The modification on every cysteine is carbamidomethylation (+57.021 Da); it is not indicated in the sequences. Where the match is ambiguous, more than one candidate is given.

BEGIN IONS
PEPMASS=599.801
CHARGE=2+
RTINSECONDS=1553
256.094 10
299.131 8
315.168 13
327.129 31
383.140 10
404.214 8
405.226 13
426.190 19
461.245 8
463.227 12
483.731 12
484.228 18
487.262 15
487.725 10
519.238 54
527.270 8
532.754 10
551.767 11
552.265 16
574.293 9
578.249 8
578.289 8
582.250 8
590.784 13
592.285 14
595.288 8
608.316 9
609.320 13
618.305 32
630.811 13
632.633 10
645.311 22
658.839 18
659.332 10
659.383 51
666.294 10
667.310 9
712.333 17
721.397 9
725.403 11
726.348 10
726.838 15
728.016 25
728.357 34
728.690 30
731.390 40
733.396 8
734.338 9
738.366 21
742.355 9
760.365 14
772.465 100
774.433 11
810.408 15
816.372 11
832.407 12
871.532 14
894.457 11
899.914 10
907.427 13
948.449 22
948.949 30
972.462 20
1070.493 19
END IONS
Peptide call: KYFDASPWGK 90%
Modified residues: none | Molecular formula: C58H79N13O15 | Theoretical neutral mass: 1197.5819 Da | Explained intensity: 10%
Assigned peaks:
- 487.262: y4
- 574.293: y5
- 590.784: p-H2O^2
- 712.333: b6
- 742.355: y7-H2O
- 760.365: y7
- 907.427: y8
- 1070.493: y9

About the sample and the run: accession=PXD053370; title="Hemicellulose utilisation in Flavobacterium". Species: Flavobacterium sp. F52. Sample details: strain: DSM2064 (UW101); material: whole cells; medium: minimal A medium with xyloglucan. The sample was digested using trypsin. Instrument: Orbitrap Fusion.